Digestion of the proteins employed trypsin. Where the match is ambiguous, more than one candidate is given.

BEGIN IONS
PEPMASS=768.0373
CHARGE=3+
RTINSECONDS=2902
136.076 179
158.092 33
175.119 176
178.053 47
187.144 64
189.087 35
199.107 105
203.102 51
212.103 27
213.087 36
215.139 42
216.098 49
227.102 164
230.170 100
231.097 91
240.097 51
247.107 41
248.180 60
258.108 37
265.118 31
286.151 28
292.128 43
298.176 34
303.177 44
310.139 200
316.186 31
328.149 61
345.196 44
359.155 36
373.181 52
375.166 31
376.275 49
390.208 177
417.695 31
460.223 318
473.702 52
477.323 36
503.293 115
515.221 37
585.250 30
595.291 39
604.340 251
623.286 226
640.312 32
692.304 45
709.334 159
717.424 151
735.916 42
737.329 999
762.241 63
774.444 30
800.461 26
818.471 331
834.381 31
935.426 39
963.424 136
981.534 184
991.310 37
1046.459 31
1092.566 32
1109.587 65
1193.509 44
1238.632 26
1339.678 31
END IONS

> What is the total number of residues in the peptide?
The peptide has 17 residues.

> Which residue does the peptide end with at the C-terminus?
Arginine, i.e. R.

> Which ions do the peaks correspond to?
175.119: y1+, 303.177: y2+, 390.208: y3+, 503.293: y4+, 604.340: y5+, 717.424: y6+, 818.471: y7+, 981.534: y8+, 1109.587: y9+, 1238.632: y10+, 1339.678: y11+, 345.196: b1+, 460.223: b2+, 623.286: b3+, 737.329: b4+, 834.381: b5+, 963.424: b6+, 1193.509: b8+, 158.092: y1-NH3+, 286.151: y2-NH3+, 373.181: y3-NH3+, 800.461: y7-H2O+, 1092.566: y9-NH3+, 1046.459: b7-H2O+, 595.291: a3+, 709.334: a4+, 935.426: a6+, 187.144: internal TL-CO, 199.107: internal PE-CO, 203.102: internal ET-CO, 212.103: internal NP, 213.087: internal ET-H2O, 215.139: internal TL, 216.098: internal SQ, 227.102: internal PE, 231.097: internal ET, 240.097: internal EQ-H2O, 247.107: internal YT-H2O, 258.108: internal EQ, 265.118: internal YT, 292.128: internal QY, 298.176: internal TLT-H2O, 310.139: internal PET-H2O, 316.186: internal TLT, 328.149: internal PET, 359.155: internal TEQ, 375.166: internal YNP, 585.250: internal PETEQ, 136.076: imm(Y), 230.170: tag ion

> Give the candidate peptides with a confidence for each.
(tmt)-DDYNPETEQYTLTISQR
How sure: 99%

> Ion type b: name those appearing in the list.
b1, b2, b3, b4, b5, b6 and b8.